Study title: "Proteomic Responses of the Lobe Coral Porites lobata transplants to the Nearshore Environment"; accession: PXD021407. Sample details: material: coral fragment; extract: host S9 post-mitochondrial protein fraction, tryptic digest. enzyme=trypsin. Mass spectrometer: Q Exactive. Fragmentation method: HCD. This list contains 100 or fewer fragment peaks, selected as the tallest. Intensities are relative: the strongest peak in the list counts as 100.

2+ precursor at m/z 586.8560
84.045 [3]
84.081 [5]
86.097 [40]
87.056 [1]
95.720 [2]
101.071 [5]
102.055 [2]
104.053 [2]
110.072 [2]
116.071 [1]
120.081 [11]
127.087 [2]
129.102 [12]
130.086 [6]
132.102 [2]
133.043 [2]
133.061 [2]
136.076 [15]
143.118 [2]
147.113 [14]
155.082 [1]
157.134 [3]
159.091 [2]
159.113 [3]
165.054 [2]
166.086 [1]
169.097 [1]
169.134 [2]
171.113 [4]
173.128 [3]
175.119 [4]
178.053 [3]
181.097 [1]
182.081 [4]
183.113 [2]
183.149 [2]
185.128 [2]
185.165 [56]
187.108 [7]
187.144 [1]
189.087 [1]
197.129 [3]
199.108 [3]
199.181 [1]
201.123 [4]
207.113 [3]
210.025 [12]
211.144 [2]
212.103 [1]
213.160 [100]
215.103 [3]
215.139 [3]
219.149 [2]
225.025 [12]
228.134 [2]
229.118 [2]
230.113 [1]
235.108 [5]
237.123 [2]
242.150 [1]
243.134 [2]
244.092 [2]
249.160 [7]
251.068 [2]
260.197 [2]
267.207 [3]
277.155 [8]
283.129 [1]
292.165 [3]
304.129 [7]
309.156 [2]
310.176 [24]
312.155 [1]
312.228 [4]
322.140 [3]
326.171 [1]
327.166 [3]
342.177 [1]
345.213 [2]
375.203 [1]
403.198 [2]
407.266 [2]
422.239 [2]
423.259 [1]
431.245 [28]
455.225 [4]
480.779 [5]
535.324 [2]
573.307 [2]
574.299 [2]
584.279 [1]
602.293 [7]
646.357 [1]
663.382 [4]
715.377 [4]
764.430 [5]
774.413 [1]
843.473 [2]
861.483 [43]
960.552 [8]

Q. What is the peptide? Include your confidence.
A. VLVPTQQFIK
Assignment confidence: 0.99

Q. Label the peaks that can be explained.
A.
147.11 → y1
260.20 → y2
407.27 → y3
535.32 → y4
663.38 → y5
764.43 → y6
861.48 → y7
431.25 → y7²⁺
960.55 → y8
480.78 → y8²⁺
213.16 → b2
312.23 → b3
129.10 → y1-H2O
130.09 → y1-NH3
646.36 → y5-NH3
843.47 → y7-H2O
422.24 → y7-H2O²⁺
185.17 → a2
169.13 → internal VP-CO
171.11 → internal PT-CO
181.10 → internal PT-H2O
197.13 → internal VP
199.11 → internal PT
212.10 → internal TQ-H2O
230.11 → internal TQ
309.16 → internal PTQ-H2O
327.17 → internal PTQ
455.23 → internal PTQQ
602.29 → internal PTQQF
715.38 → internal PTQQFI
84.05 → imm(Q-NH3)
84.08 → imm(K-NH3)
86.10 → imm(L/I)
101.07 → imm(Q)
120.08 → imm(F)

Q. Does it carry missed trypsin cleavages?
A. No, none.

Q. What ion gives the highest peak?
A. That peak, m/z 213.160, is b2: the first 2 residues (VL), charge 1+.

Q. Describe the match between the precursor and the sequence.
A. The calculated m/z comes out at 586.8555, for an error of +0.8 ppm.